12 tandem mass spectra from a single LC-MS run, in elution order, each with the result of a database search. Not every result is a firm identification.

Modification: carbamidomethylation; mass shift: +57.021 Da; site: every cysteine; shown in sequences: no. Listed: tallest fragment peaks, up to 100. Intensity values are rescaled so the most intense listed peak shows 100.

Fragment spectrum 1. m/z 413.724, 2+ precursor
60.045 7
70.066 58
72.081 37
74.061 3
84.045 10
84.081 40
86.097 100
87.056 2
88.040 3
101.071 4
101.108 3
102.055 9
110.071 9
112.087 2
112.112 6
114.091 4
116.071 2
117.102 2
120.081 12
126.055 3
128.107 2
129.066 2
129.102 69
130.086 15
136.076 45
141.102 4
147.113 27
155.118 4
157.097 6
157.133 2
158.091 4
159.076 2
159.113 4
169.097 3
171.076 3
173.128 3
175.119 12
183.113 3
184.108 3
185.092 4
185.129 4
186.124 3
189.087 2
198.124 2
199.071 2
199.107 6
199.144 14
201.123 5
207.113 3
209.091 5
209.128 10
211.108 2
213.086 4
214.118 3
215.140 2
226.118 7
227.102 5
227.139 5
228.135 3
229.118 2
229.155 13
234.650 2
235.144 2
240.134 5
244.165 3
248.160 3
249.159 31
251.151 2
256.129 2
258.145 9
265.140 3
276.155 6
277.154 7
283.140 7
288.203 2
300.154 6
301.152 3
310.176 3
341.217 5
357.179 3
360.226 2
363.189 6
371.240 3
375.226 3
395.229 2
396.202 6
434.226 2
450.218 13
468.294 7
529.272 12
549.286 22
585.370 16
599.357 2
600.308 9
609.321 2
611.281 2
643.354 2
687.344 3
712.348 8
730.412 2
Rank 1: LYVSSEK via the M+1 peak (high)
PTMs: none
Elemental formula: C37H60N8O13
Observed mass: 825.433 Da (M+1 peak)
Marked peaks: 60.045 is immonium S | 72.081 is immonium V | 84.045 is immonium E-H2O | 84.081 is immonium K-NH3 | 86.097 is immonium L/I | 101.108 is immonium K | 102.055 is immonium E | 129.102 is y1-H2O+ | 130.086 is y1-NH3+ | 136.076 is immonium Y | 147.113 is y1+ | 249.159 is a2+ | 258.145 is y2-H2O+ | 276.155 is y2+ | 277.154 is b2+ | 363.189 is y3+ | 450.218 is y4+ | 549.286 is y5+ | 712.348 is y6+

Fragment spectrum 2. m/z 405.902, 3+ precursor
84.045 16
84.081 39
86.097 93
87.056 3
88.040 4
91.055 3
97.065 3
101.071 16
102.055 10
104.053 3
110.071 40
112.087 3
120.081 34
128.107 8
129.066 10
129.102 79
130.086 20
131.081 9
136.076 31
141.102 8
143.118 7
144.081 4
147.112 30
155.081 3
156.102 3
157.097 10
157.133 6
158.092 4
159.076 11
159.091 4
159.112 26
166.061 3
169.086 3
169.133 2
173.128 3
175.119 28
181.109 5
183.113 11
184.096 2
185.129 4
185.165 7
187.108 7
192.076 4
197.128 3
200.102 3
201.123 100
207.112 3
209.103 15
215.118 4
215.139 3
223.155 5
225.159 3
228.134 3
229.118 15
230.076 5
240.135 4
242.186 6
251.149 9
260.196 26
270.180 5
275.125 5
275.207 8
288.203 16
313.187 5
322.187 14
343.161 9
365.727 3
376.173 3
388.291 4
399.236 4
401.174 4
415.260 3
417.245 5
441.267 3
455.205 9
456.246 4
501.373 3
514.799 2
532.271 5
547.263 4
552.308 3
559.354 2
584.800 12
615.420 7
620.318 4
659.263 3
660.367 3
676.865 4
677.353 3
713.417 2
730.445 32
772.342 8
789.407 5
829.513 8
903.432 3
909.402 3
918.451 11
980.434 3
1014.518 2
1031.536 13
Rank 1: DLASVN(deam)NLLKK (high)
PTMs: deamidation on N6
Elemental formula: C53H94N14O18
Source protein: Spectrin alpha chain, non-erythrocytic 1 (Sptan1, P16546)
Observed mass: 1214.684 Da
Marked peaks: 84.081 is immonium K-NH3 | 86.097 is immonium L/I | 87.056 is immonium N | 88.040 is a1+ | 129.102 is y1-H2O+ | 130.086 is y1-NH3+ | 147.112 is y1+ | 201.123 is a2+ | 229.118 is b2+ | 275.207 is y2+ | 343.161 is internal N(deam)NL | 365.727 is y6++ | 388.291 is y3+ | 415.260 is y7++ | 456.246 is internal N(deam)NLL | 501.373 is y4+ | 615.420 is y5+ | 713.417 is y6-NH3+ | 730.445 is y6+ | 829.513 is y7+

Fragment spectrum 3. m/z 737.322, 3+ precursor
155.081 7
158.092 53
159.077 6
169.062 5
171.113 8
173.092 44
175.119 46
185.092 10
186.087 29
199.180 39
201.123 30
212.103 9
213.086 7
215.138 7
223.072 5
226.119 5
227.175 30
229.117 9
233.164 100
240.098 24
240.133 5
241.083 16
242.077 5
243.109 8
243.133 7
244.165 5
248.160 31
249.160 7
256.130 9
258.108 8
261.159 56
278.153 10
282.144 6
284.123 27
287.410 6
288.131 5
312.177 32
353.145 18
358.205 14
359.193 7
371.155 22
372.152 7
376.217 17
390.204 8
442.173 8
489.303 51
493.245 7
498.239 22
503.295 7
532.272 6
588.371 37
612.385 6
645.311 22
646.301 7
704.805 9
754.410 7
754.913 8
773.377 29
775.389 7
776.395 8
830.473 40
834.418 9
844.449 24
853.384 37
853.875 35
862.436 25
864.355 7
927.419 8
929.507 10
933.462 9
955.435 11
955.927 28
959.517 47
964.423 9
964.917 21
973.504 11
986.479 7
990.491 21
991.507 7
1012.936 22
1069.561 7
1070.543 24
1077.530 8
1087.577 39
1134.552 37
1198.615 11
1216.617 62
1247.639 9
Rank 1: NAN(deam)GFPYREEEEGAFGEHR (moderate); or NANGFPYR(cit)EEEEGAFGEHR (very low)
Too few site-determining ions to place the modification firmly.
Source protein: Microtubule-associated protein 2 (Map2, P20357)
Observed mass: 2208.944 Da
Marked peaks (top candidate): 158.092 is a2+ | 169.062 is b2-NH3+ | 175.119 is y1+ | 186.087 is b2+ | 312.177 is y2+ | 498.239 is y4+ | 645.311 is y5+ | 773.377 is y7+ | 853.384 is y14++ | 955.435 is y16++ | 1012.936 is y17++

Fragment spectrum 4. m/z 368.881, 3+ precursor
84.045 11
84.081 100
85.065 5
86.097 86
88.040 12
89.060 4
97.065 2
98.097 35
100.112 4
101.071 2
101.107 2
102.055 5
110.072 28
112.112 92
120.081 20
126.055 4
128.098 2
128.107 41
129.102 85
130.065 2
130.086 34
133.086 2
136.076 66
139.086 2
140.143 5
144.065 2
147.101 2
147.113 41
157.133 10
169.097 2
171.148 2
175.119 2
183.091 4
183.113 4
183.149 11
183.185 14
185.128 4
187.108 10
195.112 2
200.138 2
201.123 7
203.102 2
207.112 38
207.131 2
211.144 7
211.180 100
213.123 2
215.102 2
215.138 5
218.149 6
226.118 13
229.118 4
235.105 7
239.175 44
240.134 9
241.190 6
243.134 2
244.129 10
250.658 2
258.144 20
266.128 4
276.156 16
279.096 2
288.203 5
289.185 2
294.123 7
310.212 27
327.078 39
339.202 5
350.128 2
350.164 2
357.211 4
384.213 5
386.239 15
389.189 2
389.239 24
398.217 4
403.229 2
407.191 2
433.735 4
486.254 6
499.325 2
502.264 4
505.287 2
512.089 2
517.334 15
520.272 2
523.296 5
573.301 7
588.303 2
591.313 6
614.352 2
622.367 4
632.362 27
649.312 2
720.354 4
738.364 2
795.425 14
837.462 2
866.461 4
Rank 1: (+26)-VLAYDKLEK (high)
PTMs: an acetaldehyde adduct on the N-terminus
Source protein: Myosin-10 (Myh10, Q61879)
Observed mass: 1103.621 Da
Marked peaks: 84.045 is immonium E-H2O | 84.081 is immonium K-NH3 | 86.097 is immonium L/I | 88.040 is immonium D | 98.097 is a1+ | 101.107 is immonium K | 102.055 is immonium E | 129.102 is y1-H2O+ | 130.086 is y1-NH3+ | 136.076 is immonium Y | 147.113 is y1+ | 157.133 is internal LA-CO | 185.128 is internal LA | 211.180 is a2+ | 215.138 is internal LE-CO | 239.175 is b2+ | 243.134 is internal LE | 244.129 is internal DK | 250.658 is y4-NH3++ | 258.144 is y2-H2O+ | 276.156 is y2+ | 279.096 is internal YD | 310.212 is b3+ | 357.211 is internal DKL | 389.239 is y3+ | 398.217 is y6++ | 407.191 is internal YDK | 433.735 is y7++ | 486.254 is internal DKLE | 499.325 is y4-H2O+ | 517.334 is y4+ | 588.303 is b5+ | 614.352 is y5-H2O+ | 632.362 is y5+ | 795.425 is y6+ | 866.461 is y7+

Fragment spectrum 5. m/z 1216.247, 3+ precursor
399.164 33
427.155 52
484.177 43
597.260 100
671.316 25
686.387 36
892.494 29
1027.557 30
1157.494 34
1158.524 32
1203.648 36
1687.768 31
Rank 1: SDSHGLGSSLTDSSSLGVGASCRPSSQPIMSQNLPK via the M+2 peak (low)
Observed mass: 3645.719 Da (M+2 peak)
Marked peaks: 399.164 is a4+ | 427.155 is b4+ | 484.177 is b5+ | 597.260 is b6+ | 671.316 is internal PIMSQN | 686.387 is y6+ | 1027.557 is y9+ | 1157.494 is b12+ | 1158.524 is b24++ | 1687.768 is b18+

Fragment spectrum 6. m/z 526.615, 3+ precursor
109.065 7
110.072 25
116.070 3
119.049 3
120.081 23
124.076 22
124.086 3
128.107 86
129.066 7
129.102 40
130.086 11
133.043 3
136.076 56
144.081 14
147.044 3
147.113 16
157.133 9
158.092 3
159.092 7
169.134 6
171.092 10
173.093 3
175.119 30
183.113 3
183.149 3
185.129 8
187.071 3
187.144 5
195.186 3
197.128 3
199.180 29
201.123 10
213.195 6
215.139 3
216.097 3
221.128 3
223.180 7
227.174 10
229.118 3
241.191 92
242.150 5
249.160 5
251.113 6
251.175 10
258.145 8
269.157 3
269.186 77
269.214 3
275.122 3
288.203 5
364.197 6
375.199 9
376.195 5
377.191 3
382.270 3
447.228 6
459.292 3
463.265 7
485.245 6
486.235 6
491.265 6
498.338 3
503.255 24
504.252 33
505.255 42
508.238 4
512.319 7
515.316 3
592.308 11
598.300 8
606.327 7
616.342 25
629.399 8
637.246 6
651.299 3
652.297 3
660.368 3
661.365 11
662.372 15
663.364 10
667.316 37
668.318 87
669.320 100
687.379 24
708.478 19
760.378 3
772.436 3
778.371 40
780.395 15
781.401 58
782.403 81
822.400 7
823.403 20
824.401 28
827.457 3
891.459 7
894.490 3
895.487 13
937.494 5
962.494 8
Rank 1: (ac)-HALVEADIAIQAER (high)
PTMs: acetylation on the N-terminus
Elemental formula: C68H112N20O23
Source protein: Spectrin beta chain, non-erythrocytic 1 (Sptbn1, Q62261)
Observed mass: 1576.823 Da
Marked peaks: 110.072 is immonium H | 158.092 is y1-NH3+ | 175.119 is y1+ | 251.113 is b2+ | 364.197 is b3+ | 375.199 is y3+ | 463.265 is b4+ | 485.245 is y4-H2O+ | 486.235 is y4-NH3+ | 503.255 is y4+ | 592.308 is b5+ | 616.342 is y5+ | 687.379 is y6+ | 778.371 is b7+ | 891.459 is b8+ | 962.494 is b9+

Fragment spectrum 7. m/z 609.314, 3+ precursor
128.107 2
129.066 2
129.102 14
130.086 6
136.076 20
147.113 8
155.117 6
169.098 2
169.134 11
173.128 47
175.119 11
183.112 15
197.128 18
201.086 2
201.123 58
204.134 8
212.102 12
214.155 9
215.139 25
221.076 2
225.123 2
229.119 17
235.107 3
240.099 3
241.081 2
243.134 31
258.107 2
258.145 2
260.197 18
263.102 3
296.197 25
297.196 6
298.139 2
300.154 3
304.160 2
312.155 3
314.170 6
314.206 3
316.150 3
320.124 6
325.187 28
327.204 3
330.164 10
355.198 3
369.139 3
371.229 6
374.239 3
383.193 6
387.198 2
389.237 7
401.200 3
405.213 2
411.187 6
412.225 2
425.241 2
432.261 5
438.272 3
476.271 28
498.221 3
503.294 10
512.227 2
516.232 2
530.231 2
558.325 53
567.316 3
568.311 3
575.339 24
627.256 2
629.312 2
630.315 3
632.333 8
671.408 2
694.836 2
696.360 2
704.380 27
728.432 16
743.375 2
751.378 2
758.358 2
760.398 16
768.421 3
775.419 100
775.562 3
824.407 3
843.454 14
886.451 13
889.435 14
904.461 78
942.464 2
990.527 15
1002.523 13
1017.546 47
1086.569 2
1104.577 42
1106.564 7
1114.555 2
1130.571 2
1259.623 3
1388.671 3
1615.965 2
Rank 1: (+26)-IGQLEEQLEQEAKER (high)
PTMs: an acetaldehyde adduct on the N-terminus
Source protein: Myosin-10 (Myh10, Q61879)
Observed mass: 1824.920 Da
Marked peaks: 169.134 is a2+ | 175.119 is y1+ | 197.128 is b2+ | 297.196 is a3+ | 304.160 is y2+ | 325.187 is b3+ | 432.261 is y3+ | 438.272 is b4+ | 503.294 is y4+ | 567.316 is b5+ | 630.315 is y10++ | 632.333 is y5+ | 694.836 is y11++ | 696.360 is b6+ | 743.375 is y6-NH3+ | 751.378 is y12++ | 760.398 is y6+ | 824.407 is b7+ | 889.435 is y7+ | 1002.523 is y8+ | 1130.571 is y9+ | 1259.623 is y10+ | 1388.671 is y11+

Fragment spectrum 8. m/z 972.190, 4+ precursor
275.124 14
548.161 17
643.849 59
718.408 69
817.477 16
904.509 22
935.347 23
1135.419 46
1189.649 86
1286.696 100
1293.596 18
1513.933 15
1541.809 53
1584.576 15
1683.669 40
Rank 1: HHSEEEGEAESGFSAVCEEEIPSAPPSTSVSLETLR via the M+1 peak (high)
PTMs: only the fixed ones
Elemental formula: C162H250N44O65S
Source protein: Calmin (Clmn, Q8C5W0)
Observed mass: 3884.731 Da (M+1 peak)
Marked peaks: 275.124 is b2+ | 548.161 is internal CEEE | 643.849 is y12++ | 718.408 is y6+ | 817.477 is y7+ | 904.509 is y8+ | 935.347 is b8+ | 1135.419 is b10+ | 1189.649 is y11+ | 1286.696 is y12+ | 1541.809 is y15+ | 1683.669 is b16+

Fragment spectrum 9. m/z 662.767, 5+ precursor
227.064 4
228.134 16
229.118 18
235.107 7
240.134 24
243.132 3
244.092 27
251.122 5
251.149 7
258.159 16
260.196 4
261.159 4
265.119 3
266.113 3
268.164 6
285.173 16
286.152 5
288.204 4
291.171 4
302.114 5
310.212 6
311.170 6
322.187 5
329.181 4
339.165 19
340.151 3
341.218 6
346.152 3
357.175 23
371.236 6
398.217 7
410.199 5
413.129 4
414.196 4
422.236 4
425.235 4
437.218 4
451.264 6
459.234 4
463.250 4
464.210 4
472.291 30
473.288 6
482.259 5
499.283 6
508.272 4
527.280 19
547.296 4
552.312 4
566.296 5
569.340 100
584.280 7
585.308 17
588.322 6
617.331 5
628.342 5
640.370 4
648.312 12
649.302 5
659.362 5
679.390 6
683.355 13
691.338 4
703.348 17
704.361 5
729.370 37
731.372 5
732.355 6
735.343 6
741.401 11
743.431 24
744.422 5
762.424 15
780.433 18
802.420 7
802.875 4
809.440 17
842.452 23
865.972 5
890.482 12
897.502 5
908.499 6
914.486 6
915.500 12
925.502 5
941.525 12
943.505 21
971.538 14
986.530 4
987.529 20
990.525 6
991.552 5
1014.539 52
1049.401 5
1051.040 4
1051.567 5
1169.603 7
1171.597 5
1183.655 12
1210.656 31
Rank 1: AVENLIPPVQHSLLDQKDKELVICPPVTR via the M+1 peak (high)
PTMs: only the fixed ones
Elemental formula: C147H246N40O44S
Source protein: WD repeat-containing protein 7 (Wdr7, Q920I9)
Observed mass: 3308.799 Da (M+1 peak)
Marked peaks: 228.134 is y4-NH3++ | 258.159 is y2-H2O+ | 285.173 is y5++ | 339.165 is internal ENL-H2O | 341.218 is internal NLI | 357.175 is internal ENL | 414.196 is b4+ | 422.236 is internal PPVQ | 451.264 is internal HSLL | 472.291 is y4+ | 499.283 is a5+ | 527.280 is b5+ | 552.312 is y5-NH3+ | 569.340 is y5+ | 628.342 is b17+++ | 640.370 is b6+ | 729.370 is y6+ | 842.452 is y7+ | 890.482 is y23+++ | 941.525 is y8+ | 990.525 is b18-H2O++ | 1183.655 is y10+

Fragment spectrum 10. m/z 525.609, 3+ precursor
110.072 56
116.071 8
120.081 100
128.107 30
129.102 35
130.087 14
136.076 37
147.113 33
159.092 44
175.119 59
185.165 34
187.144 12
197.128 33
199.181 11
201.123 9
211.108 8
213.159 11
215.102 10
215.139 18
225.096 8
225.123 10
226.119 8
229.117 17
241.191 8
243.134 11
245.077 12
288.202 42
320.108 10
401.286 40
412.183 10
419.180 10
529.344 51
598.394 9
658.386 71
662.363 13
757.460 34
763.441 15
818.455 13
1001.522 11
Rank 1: ELGSSVDEVEQLIR via the M+1 peak (very high)
PTMs: none
Elemental formula: C66H112N18O26
Source protein: Spectrin beta chain (Sptbn4, Q8VIE5)
Observed mass: 1573.805 Da (M+1 peak)
Marked peaks: 175.119 is y1+ | 215.139 is a2+ | 225.123 is b2-H2O+ | 243.134 is b2+ | 288.202 is y2+ | 401.286 is y3+ | 529.344 is y4+ | 658.386 is y5+ | 757.460 is y6+ | 1001.522 is y8+

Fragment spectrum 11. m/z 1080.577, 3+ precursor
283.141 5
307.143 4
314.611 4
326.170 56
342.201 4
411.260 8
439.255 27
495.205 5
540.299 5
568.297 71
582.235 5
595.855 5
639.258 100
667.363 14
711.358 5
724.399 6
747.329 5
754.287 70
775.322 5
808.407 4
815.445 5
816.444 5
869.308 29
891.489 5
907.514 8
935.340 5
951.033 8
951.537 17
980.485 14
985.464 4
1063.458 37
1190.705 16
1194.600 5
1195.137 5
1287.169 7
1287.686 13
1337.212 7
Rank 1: (+26)-IGELEVGQMENISPGQIIDEPIRPVNIPR (low)
Observed mass: 3238.709 Da
Marked peaks: 283.141 is internal PGQ | 326.170 is b3+ | 342.201 is internal LEV | 411.260 is a4+ | 439.255 is b4+ | 540.299 is a5+ | 568.297 is b5+ | 595.855 is y10++ | 667.363 is b6+ | 724.399 is b7+ | 907.514 is y16++ | 951.033 is y17++ | 951.537 is y17++ isotope | 1190.705 is y10+ | 1287.169 is y23++

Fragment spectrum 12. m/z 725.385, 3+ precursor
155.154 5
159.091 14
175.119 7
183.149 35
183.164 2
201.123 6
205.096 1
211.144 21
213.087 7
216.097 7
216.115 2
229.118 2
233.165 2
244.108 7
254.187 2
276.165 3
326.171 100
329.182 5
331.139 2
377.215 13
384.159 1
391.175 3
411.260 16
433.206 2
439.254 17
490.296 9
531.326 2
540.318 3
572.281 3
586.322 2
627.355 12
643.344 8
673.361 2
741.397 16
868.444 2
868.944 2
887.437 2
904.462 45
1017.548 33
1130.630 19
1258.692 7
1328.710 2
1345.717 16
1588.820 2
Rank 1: (+26)-LADLFGWSQLIYNHITTR (high)
PTMs: an acetaldehyde adduct on the N-terminus
Source protein: Alpha-adducin (Add1, Q9QYC0)
Observed mass: 2173.133 Da
Marked peaks: 159.091 is immonium W | 175.119 is y1+ | 183.149 is a2+ | 201.123 is internal DL-CO | 205.096 is internal FG | 211.144 is b2+ | 216.097 is internal SQ | 229.118 is internal DL | 244.108 is internal GW | 276.165 is y2+ | 326.171 is b3+ | 329.182 is internal SQL | 331.139 is internal GWS | 377.215 is y3+ | 391.175 is internal FGW | 411.260 is a4+ | 433.206 is internal DLFG | 439.254 is b4+ | 490.296 is y4+ | 586.322 is b5+ | 627.355 is y5+ | 643.344 is b6+ | 673.361 is y11++ | 741.397 is y6+ | 868.444 is y14++ | 868.944 is y14++ isotope | 887.437 is y7-NH3+ | 904.462 is y7+ | 1017.548 is y8+ | 1130.630 is y9+ | 1258.692 is y10+ | 1345.717 is y11+ | 1588.820 is y13+

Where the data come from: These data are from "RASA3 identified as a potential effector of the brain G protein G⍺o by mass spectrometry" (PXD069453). Sample species: Mus musculus. Sample details: material: whole brain lysate immunoprecipitate; treatment: control IgG IP; extract: gel plug in-gel tryptic digest. Peptides were produced with trypsin as the protease. Spectra from Q Exactive Plus.